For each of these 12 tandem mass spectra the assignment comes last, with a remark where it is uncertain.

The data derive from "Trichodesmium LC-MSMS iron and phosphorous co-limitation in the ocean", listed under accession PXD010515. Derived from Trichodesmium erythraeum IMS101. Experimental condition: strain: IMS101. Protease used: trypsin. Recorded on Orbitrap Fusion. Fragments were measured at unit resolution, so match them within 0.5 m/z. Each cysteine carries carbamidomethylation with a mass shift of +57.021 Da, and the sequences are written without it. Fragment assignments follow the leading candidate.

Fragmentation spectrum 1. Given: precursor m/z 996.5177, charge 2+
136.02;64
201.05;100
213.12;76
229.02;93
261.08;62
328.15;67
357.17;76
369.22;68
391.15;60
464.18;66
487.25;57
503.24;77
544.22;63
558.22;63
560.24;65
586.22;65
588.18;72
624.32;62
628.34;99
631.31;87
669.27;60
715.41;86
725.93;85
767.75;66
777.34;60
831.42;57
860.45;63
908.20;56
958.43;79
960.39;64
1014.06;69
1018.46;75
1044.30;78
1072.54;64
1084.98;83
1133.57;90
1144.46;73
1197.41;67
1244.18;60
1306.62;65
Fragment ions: 136.02: imm. Y; 201.05: a(2); 229.02: b(2); 328.15: b(3); 560.24: y(6); 631.31: y(7); 669.27: b(6)-17; 958.43: y(10); 1072.54: y(11); 1133.57: b(10); 1306.62: y(13)
Putative IDs:
1) VEVEQTYANVIDAATLGAK: 0.90
Precursor mass error: -0.1 ppm | Bond coverage: 8 of 18 | Stretches of unproven order: V1-E2, E4-T6, Y7-A8, I11-D12, A14-K19

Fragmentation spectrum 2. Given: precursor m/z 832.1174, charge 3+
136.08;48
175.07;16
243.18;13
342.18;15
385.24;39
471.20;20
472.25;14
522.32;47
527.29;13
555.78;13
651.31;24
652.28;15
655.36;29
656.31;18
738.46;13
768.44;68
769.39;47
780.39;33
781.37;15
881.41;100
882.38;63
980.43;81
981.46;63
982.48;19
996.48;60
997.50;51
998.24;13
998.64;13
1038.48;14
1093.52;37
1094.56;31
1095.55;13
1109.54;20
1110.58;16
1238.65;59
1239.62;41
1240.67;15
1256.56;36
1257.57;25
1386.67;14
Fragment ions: 136.08: imm. Y; 175.07: y(1); 385.24: y(3); 522.32: y(4); 555.78: b(10)^2; 651.31: y(5); 655.36: b(6); 768.44: b(7); 780.39: y(6); 781.37: y(6) isotope; 881.41: y(7); 882.38: y(7) isotope; 980.43: y(8); 981.46: y(8) isotope; 996.48: b(9); 1093.52: y(9); 1094.56: y(9) isotope; 1109.54: b(10); 1110.58: b(10) isotope; 1238.65: b(11); 1239.62: b(11) isotope; 1256.56: y(10); 1257.57: y(10) isotope
Putative IDs:
1) KGELQVLPMIEYLVTEEHPIR: 0.99
Precursor mass error: +0.1 ppm | Bond coverage: 13 of 20 | Stretches of unproven order: K1-V6, P8-M9, P19-I20

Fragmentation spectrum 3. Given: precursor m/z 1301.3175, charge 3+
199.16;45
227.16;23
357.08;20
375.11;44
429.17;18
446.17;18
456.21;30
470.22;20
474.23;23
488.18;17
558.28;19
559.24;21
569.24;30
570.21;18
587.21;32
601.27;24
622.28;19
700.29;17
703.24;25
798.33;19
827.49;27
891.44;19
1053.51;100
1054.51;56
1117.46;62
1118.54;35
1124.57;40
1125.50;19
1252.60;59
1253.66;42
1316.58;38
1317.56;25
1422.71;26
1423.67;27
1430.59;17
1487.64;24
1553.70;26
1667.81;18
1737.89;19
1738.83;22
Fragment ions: 199.16: a(2); 227.16: b(2); 375.11: y(3)-18; 429.17: b(4); 446.17: y(4)-18 or y(9)^2; 559.24: y(11)^2; 601.27: b(6); 622.28: y(6); 700.29: b(7); 891.44: y(9); 1117.46: y(11); 1118.54: y(11) isotope; 1316.58: y(14); 1317.56: y(14) isotope; 1430.59: y(29)^2; 1487.64: y(30)^2
Putative IDs:
1) LISDGDVSAAISCAFAGTNIHALMGIGAAPEGVISAAAM(ox)R: 0.90
Precursor mass error: +3.4 ppm | Bond coverage: 10 of 39 | Stretches of unproven order: S3-D4, G5-D6, S8-A10, S12-I26, G27-A29, P30-E31, G32-I34, S35-R40

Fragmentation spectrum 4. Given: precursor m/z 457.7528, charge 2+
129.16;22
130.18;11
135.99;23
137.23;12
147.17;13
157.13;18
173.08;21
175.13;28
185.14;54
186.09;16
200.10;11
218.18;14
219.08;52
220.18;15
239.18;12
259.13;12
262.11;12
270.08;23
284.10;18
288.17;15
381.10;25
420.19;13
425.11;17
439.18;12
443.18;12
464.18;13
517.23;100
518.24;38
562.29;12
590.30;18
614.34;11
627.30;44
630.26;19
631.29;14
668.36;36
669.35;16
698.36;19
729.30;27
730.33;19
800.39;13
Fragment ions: 129.16: y(1)-18; 135.99: imm. Y; 147.17: y(1); 200.10: y(2)-18; 218.18: y(2); 219.08: a(2); 381.10: y(3); 668.36: y(6); 669.35: y(6) isotope
Putative IDs:
1) FVSSIYAK: 0.98
Precursor mass error: +0.1 ppm | Bond coverage: 4 of 7 | Stretches of unproven order: F1-V2, S3-I5

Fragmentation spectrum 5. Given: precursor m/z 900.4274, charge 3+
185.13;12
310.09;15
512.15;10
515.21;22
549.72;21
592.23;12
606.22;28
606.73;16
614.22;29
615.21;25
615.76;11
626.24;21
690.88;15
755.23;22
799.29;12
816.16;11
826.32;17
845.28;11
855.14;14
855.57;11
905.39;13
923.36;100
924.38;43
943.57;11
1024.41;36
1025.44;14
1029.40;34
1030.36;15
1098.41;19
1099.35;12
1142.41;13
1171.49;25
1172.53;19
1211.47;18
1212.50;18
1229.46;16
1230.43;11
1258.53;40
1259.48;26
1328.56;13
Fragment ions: 185.13: b(2); 310.09: y(2); 512.15: y(4); 515.21: b(9)^2 or a(5); 615.76: b(11)^2; 626.24: y(5); 755.23: y(6); 799.29: b(7); 826.32: y(7); 905.39: y(8)-18; 923.36: y(8); 924.38: y(8) isotope; 1024.41: y(9); 1025.44: y(9) isotope; 1029.40: b(9); 1030.36: b(9) isotope; 1142.41: b(10); 1171.49: y(10); 1172.53: y(10) isotope; 1211.47: b(11)-18; 1229.46: b(11); 1230.43: b(11) isotope; 1258.53: y(11); 1259.48: y(11) isotope; 1328.56: b(12)
Putative IDs:
1) IANDEKQDDISVISFTPAENSDYK: 0.99
Precursor mass error: -0.2 ppm | Bond coverage: 15 of 23 | Stretches of unproven order: I1-A2, N3-Q7, S21-D22, Y23-K24

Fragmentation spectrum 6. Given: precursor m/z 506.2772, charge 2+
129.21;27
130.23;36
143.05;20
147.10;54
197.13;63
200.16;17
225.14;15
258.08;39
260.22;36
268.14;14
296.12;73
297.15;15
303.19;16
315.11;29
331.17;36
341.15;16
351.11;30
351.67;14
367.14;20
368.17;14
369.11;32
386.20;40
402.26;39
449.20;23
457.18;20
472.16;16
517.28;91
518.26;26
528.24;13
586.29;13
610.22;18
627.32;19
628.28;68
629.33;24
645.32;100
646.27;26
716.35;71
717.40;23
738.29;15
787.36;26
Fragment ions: 147.10: y(1); 197.13: a(2); 225.14: b(2); 260.22: y(2); 268.14: a(3); 296.12: b(3); 331.17: y(3); 367.14: b(4); 402.26: y(4); 517.28: y(5); 518.26: y(5) isotope; 610.22: b(6); 627.32: y(6)-18; 645.32: y(6); 646.27: y(6) isotope; 716.35: y(7); 717.40: y(7) isotope; 787.36: y(8)
Putative IDs:
1) (pyro)-QIAAQDAAIK: 0.99
Precursor mass error: +0.2 ppm | Bond coverage: 8 of 9 | Stretches of unproven order: Q1-I2

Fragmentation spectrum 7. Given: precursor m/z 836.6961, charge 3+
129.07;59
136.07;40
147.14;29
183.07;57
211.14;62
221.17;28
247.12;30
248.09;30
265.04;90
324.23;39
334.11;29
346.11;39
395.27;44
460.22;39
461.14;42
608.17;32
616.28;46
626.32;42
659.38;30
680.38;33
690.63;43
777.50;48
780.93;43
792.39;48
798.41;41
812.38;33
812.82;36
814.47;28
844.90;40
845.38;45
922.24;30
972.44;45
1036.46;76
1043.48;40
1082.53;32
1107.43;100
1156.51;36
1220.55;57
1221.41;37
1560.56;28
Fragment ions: 129.07: y(1)-18; 136.07: imm. Y; 147.14: y(1); 248.09: y(2); 265.04: a(2); 346.11: b(3)-18; 395.27: y(3); 461.14: b(4)-18; 608.17: b(5)-18; 626.32: b(5); 812.82: y(13)^2; 845.38: y(7)
Putative IDs:
1) EYADFMKPEEM(ox)M(ox)EYLSSFTK: 0.80
2) EYADFM(ox)KPEEMM(ox)EYLSSFTK: 0.05
3) EYADFM(ox)KPEEM(ox)MEYLSSFTK: 0.05
Same sequence; the site is what is uncertain.

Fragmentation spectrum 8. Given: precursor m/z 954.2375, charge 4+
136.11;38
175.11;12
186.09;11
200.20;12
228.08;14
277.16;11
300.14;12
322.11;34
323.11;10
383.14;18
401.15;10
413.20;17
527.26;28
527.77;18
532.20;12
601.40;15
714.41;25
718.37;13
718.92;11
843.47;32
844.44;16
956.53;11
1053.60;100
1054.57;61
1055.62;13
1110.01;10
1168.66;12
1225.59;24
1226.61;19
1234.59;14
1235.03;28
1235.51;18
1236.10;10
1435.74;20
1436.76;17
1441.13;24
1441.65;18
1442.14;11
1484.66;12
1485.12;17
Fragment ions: 136.11: imm. Y; 175.11: y(1); 322.11: b(3); 527.26: y(9)^2; 532.20: b(5)-17; 601.40: y(5); 714.41: y(6); 718.37: y(13)^2; 843.47: y(7); 844.44: y(7) isotope; 956.53: y(8); 1053.60: y(9); 1054.57: y(9) isotope; 1110.01: y(21)^2; 1168.66: y(10); 1225.59: y(11); 1226.61: y(11) isotope; 1235.03: y(23)^2; 1435.74: y(13); 1436.76: y(13) isotope; 1441.13: y(27)^2; 1484.66: y(28)^2
Putative IDs:
1) SAYINANISPDTVSYIESHGTGTPLGDPIEINALKR: 0.90
Precursor mass error: -0.3 ppm | Bond coverage: 14 of 35 | Stretches of unproven order: S1-Y3, I4-I8, P10-V13, S14-Y15, I16-T23, P24-L25, N32-K35

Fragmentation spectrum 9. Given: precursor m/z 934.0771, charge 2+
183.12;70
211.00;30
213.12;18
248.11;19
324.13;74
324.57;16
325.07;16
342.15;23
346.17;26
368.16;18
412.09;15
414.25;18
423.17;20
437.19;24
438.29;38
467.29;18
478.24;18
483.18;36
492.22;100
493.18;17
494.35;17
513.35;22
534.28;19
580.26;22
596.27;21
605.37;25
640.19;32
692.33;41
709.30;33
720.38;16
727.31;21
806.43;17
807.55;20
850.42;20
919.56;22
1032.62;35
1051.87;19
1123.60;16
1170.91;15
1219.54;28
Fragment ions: 213.12: b(2); 248.11: y(2); 423.17: b(4); 492.22: y(4); 493.18: y(4) isotope; 605.37: y(5); 692.33: y(6); 807.55: a(7); 1032.62: y(9)
Putative IDs:
1) VIPLLLWNLISLPFTK: 0.90
Precursor mass error: +0.7 ppm | Bond coverage: 7 of 15 | Stretches of unproven order: V1-I2, P3-L4, L5-W7, N8-I10, P13-F14, T15-K16

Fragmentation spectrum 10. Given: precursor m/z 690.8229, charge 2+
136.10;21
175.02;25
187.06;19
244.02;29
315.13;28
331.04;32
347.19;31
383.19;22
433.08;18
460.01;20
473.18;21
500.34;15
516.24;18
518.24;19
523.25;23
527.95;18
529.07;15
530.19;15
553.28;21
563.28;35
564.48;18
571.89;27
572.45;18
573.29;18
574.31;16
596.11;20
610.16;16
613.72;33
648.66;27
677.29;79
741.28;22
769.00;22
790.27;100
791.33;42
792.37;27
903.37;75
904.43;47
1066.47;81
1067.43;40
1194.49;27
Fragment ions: 136.10: imm. Y; 175.02: y(1); 187.06: b(2); 244.02: b(3); 315.13: b(4); 347.19: y(3); 460.01: b(5)-18; 563.28: y(5); 677.29: y(6); 790.27: y(7); 791.33: y(7) isotope; 903.37: y(8); 904.43: y(8) isotope; 1066.47: y(9); 1067.43: y(9) isotope; 1194.49: y(11)
Putative IDs:
1) GEGAYLINSEGDR: 0.99
Precursor mass error: -0.3 ppm | Bond coverage: 9 of 12 | Stretches of unproven order: G1-E2, S9-E10, G11-D12

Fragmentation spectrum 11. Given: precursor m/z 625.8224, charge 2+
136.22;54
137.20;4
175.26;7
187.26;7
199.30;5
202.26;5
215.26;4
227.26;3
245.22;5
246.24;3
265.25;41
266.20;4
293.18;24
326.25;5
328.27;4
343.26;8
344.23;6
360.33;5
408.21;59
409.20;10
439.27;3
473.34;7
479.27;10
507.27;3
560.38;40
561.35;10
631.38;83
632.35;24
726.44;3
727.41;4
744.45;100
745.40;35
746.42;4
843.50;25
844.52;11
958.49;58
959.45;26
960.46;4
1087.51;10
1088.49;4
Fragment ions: 175.26: y(1); 246.24: y(2); 265.25: a(2); 293.18: b(2); 343.26: y(3)-17; 360.33: y(3); 408.21: b(3); 409.20: b(3) isotope; 473.34: y(4); 479.27: a(4); 507.27: b(4); 560.38: y(5); 561.35: y(5) isotope; 631.38: y(6); 632.35: y(6) isotope; 726.44: y(7)-18; 727.41: y(7)-17; 744.45: y(7); 745.40: y(7) isotope; 843.50: y(8); 844.52: y(8) isotope; 958.49: y(9); 959.45: y(9) isotope; 1087.51: y(10); 1088.49: y(10) isotope
Putative IDs:
1) YEDVLASINAR: 0.99
Precursor mass error: -0.0 ppm | Bond coverage: 10 of 10 | Stretches of unproven order: none

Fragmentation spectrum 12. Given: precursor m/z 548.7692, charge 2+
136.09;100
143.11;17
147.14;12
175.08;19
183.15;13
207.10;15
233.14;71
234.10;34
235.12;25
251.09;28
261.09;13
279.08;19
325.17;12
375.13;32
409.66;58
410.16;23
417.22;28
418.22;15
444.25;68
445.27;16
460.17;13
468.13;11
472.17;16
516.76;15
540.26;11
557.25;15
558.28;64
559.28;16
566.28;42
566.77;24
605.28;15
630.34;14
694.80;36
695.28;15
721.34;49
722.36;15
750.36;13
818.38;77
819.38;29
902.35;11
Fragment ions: 147.14: y(1); 251.09: a(2); 261.09: b(2)-18; 279.08: b(2); 409.66: y(7)^2; 444.25: y(4); 445.27: y(4) isotope; 558.28: y(5); 559.28: y(5) isotope; 721.34: y(6); 722.36: y(6) isotope; 750.36: b(6); 818.38: y(7); 819.38: y(7) isotope
Putative IDs:
1) YDPYNPISK: 0.99
Precursor mass error: +0.2 ppm | Bond coverage: 6 of 8 | Stretches of unproven order: Y1-D2, I7-S8